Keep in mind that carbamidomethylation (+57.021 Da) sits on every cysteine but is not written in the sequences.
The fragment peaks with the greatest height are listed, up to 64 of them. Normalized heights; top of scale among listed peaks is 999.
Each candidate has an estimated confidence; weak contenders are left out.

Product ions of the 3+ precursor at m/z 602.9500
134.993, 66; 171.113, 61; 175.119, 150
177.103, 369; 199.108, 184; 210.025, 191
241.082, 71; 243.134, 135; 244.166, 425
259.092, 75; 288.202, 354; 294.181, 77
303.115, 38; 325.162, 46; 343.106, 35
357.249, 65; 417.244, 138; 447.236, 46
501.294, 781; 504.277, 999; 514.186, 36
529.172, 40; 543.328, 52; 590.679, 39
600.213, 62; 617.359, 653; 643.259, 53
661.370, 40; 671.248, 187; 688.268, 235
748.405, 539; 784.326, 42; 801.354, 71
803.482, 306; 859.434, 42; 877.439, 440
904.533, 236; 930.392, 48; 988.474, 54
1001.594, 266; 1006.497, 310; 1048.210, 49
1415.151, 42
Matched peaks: 175.12 [y1 +R] | 288.20 [y2 +L] | 417.24 [y3 +E] | 504.28 [y4 +S] | 617.36 [y5 +I] | 748.41 [y6 +M] | 877.44 [y7 +E] | 1006.50 [y8 +E] | 688.27 [b7] | 801.35 [b8 +I] | 930.39 [b9 +E] | 859.43 [y7-18] | 988.47 [y8-18] | 529.17 [b5-17] | 600.21 [b6-17] | 671.25 [b7-17] | 784.33 [b8-17] | 241.08 [internal-EE-18] | 243.13 [internal-IE] | 259.09 [internal-EE]
Interpretation: ANECAAAIEEMISELR (prob. 99%)
PTMs: only the fixed ones; Chemical formula: C73H123N21O28S2; Theoretical neutral mass: 1805.8288 Da; Mass error: -0.3 ppm; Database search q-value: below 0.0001; Taxon: Caenorhabditis elegans; Measured neutral mass: 1805.828 Da; Residues whose order the peaks leave open: A1-A7

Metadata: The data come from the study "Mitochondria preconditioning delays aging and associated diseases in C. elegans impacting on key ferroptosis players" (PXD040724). The analysed material came from Caenorhabditis elegans. Protease used: trypsin. Note that the instrument was Q Exactive.